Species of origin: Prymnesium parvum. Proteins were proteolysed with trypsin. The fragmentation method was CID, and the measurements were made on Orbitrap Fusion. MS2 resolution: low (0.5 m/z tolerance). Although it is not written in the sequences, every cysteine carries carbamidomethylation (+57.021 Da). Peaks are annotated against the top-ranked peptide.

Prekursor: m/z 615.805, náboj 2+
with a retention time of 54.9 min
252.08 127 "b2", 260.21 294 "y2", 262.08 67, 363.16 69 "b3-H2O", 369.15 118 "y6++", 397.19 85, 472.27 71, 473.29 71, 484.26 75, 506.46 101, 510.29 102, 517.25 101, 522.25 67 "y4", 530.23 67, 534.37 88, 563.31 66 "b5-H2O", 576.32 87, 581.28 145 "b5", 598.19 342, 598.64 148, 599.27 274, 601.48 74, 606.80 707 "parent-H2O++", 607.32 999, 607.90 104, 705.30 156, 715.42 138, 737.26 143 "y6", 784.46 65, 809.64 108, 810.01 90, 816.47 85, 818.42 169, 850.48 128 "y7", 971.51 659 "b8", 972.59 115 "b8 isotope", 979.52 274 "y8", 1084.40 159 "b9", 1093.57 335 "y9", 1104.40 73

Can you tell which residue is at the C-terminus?
It is lysine (K).

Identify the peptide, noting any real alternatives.
HNEISQFDLK
Confidence in the match: 99%
Next best: none

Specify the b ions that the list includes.
b2, b5, b8 and b9.

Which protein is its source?
Coatomer subunit beta' (AB1Y20_023666, A0AB34JF09), residues 319 to 328.